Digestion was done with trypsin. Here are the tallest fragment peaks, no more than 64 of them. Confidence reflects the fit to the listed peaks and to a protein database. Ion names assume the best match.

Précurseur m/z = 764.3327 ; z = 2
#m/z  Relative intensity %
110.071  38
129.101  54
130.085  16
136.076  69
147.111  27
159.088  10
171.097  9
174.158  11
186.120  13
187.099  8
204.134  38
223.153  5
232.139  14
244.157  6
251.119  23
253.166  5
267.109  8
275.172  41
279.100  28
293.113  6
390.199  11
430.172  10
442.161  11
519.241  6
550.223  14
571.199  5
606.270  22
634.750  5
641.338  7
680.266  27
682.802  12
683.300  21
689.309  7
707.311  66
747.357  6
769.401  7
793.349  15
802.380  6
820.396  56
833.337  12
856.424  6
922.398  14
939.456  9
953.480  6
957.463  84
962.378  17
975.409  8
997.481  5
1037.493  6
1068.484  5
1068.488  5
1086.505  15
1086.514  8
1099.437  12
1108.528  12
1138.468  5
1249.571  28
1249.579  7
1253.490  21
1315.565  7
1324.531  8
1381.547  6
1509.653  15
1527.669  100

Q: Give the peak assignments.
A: 110.07 [H immonium]; 129.10 [y1-H2O]; 130.09 [y1-NH3]; 136.08 [Y immonium]; 147.11 [y1]; 204.13 [y2]; 267.11 [int EH]; 275.17 [y3]; 279.10 [b2]; 293.11 [int YE]; 390.20 [y4]; 430.17 [int YEH]; 442.16 [b3]; 519.24 [y5]; 571.20 [b4]; 606.27 [y6]; 682.80 [y12++]; 689.31 [y7-H2O]; 707.31 [y7]; 820.40 [y8]; 922.40 [b7]; 939.46 [y9-H2O]; 957.46 [y9]; 1068.49 [y10-H2O]; 1086.51 [y10]; 1138.47 [b9]; 1249.57 [y11]; 1253.49 [b10]; 1324.53 [b11]; 1381.55 [b12]; 1527.67 [precursor]

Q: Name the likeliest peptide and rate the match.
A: YDYEHLTSEDAGK (99%)

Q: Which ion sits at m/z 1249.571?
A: m/z 1249.571, ion y11, the last 11 residues (YEHLTSEDAGK), charge 1+.

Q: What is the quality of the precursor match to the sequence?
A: Since the calculated m/z is 764.3335, the error works out to -1.1 ppm.